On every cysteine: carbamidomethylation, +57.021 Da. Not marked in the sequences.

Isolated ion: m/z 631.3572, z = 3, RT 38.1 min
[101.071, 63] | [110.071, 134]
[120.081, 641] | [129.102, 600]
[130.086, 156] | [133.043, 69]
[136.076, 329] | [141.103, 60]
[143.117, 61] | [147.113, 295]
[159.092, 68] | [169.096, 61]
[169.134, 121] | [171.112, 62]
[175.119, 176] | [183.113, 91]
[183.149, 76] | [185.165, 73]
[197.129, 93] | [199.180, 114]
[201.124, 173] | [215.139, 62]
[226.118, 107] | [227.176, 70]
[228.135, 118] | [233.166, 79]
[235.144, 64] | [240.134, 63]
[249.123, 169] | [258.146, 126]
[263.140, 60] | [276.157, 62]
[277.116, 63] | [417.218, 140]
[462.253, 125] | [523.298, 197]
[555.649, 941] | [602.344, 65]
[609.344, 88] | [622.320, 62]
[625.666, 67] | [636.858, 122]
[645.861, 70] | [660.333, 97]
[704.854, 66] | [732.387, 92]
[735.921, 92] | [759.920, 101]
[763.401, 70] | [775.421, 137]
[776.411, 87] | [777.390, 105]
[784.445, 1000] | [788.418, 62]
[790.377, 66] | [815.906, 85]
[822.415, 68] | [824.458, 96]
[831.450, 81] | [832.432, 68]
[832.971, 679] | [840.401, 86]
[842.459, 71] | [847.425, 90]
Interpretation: AGVPPGARLLEVNGVSVEK (90%)
Modifications: none
Molecular formula: C83H142N24O26
Theoretical neutral mass: 1891.0527 Da
Explained intensity: 48%
Bonds covered: 8 of 18
Annotated peaks:
147.113: y1
276.157: y2
462.253: y4
732.387: y7
831.450: y8
735.921: y14++
784.445: y15++
832.971: y16++
555.649: y16+++
228.135: b3
129.102: y1-H2O
130.086: y1-NH3
258.146: y2-H2O
824.458: y16-NH3++
101.071: a2
226.118: PGA internal

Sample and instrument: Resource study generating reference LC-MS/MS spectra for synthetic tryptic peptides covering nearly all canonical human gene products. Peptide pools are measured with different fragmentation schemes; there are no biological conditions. Sample conditions: run type: standard. MS/MS fragmentation: HCD. These are synthetic peptides, not a digest.